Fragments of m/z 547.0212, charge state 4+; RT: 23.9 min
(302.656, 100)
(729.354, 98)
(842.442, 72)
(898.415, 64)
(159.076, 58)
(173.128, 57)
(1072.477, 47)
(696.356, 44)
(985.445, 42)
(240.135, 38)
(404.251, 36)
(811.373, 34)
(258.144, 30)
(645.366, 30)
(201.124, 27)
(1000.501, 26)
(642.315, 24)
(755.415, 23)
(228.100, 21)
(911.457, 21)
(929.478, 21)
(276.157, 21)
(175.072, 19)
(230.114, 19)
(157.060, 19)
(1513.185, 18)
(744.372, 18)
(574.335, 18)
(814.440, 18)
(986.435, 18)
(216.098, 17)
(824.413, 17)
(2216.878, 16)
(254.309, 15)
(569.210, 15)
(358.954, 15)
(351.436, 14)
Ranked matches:
1) ISQLRDEISASSSDYEKEK | 98%
Modified residues: none
Formula: C91H149N25O37
Explained intensity: 48%
Bonds covered: 8 of 18
Species: Echinococcus multilocularis
Stretches of unproven order: I1-S2, Q3-E7, I8-A10, S13-D14, Y15-E16, E18-K19
Ion assignments: y2 (276.157), y3 (404.251), y5 (696.356), y7 (898.415), y8 (985.445), y9 (1072.477), b2 (201.124), b7 (842.442), y2-H2O (258.144), a2 (173.128), a7 (814.440), int SS-H2O (157.060), int SA (159.076), int SS (175.072), int SQ (216.098)

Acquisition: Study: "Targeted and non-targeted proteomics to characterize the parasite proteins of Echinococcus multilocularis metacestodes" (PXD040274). The specimen is from Echinococcus multilocularis. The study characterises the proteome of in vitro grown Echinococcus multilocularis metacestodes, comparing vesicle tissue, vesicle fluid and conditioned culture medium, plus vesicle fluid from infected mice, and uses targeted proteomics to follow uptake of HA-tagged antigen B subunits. Sample conditions: material: metacestode vesicle tissue; method: nanoLC C18, Q Exactive, data-dependent label-free. Proteolysis: trypsin. Precursor fragmentation: HCD.